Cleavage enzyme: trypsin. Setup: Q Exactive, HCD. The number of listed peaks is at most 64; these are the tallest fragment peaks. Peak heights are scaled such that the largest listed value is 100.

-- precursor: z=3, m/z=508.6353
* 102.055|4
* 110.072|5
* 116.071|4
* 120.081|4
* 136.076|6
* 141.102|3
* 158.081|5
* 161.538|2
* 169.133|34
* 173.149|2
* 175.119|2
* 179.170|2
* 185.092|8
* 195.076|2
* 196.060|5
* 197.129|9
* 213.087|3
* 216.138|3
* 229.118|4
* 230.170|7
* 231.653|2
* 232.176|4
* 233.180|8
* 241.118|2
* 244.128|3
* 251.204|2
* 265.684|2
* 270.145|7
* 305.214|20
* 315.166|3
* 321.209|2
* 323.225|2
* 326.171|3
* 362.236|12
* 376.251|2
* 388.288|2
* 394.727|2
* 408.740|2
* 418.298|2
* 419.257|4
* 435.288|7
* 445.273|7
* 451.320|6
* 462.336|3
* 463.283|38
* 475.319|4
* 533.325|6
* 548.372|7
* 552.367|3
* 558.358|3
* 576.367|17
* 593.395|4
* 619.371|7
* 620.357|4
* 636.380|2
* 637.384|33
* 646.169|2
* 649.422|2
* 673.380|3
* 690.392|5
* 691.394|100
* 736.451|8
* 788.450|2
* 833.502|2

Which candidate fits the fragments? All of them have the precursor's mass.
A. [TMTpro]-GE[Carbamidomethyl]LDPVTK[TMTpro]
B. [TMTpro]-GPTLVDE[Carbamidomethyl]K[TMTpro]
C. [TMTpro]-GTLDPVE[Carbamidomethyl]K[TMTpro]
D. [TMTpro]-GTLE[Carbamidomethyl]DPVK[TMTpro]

Candidate C. Matching b and y ions: 3 for A, 3 for B, 9 for C and 4 for D.

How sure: very likely
Peak assignments:
169.133 internal-PV-CO
185.092 internal-DP-CO
197.129 internal-PV
213.087 internal-DP
229.118 internal-LD
305.214 intact tag
326.171 internal-LDP
362.236 b_1
408.740 y_4-NH3++
435.288 a_2
445.273 b_2-H2O
451.320 y_1
463.283 b_2
548.372 a_3
558.358 b_3-H2O
576.367 b_3
619.371 y_2-H2O
620.357 y_2-NH3
637.384 y_2
673.380 b_4-H2O
691.394 b_4
736.451 y_3
788.450 b_5
833.502 y_4